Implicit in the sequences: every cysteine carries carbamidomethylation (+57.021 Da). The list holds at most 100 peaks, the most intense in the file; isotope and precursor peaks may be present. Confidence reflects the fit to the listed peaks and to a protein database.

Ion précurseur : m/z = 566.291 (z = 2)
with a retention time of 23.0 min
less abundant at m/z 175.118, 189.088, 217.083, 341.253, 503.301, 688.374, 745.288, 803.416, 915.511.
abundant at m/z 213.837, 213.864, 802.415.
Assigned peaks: 175.118 y1 | 189.088 a2 | 217.083 b2 | 503.301 y4 | 688.374 y6 | 802.415 y7 | 803.416 y7 iso1 | 915.511 y8
Best match: DTINGQNTIR
Posterior probability: 0.99
Modified residues: none; Calculated monoisotopic mass: 1130.5680 Da; Matched intensity: 59%; Protein: Lipoarabinomannan carrier protein LprG (lprG, P9WK45); Residues: 158-167; Species: Mycobacterium tuberculosis; Neutral mass: 1130.567 Da; Residues whose order the peaks leave open: D1-T2, G5-Q6, N7-I9

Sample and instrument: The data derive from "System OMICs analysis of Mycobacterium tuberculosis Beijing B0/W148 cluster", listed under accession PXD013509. The analysed material came from Mycobacterium tuberculosis. enzyme=trypsin. Tandem mass spectra were obtained on Q Exactive.